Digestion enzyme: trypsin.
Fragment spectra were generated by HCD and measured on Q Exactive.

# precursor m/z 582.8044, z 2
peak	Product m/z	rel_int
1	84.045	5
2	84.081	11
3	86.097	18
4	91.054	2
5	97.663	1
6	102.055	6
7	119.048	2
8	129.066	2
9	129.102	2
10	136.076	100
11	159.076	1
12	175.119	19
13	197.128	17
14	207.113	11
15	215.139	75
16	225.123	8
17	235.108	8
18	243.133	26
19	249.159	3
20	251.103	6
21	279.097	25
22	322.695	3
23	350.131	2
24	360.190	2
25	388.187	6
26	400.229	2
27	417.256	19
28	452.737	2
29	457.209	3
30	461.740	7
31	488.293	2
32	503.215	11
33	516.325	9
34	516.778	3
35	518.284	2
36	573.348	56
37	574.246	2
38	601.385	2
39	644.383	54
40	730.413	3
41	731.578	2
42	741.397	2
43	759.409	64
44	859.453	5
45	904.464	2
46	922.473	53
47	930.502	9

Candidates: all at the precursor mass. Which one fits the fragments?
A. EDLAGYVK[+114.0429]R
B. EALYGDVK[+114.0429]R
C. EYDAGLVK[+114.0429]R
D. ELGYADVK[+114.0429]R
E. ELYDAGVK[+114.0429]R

Final answer: E, ELYDAGVK[+114.0429]R. For the b and y ions, the match counts are 4 for A, 4 for B, 4 for C, 7 for D and 11 for E.

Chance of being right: 99%
Fragment assignments: E-H2O immonium (84.045), L/I immonium (86.097), a1 (102.055), int AG (129.066), Y immonium (136.076), y1 (175.119), a2 (215.139), b2-H2O (225.123), b2 (243.133), int YD-CO (251.103), int YD (279.097), y5++ (322.695), b3-H2O (388.187), y2-NH3 (400.229), y2 (417.256), y7-H2O++ (452.737), y7++ (461.740), b4-H2O (503.215), y3 (516.325), y8++ (518.284), y4 (573.348), b5-H2O (574.246), y5 (644.383), y6-H2O (741.397), y6 (759.409), y7-H2O (904.464), y7 (922.473)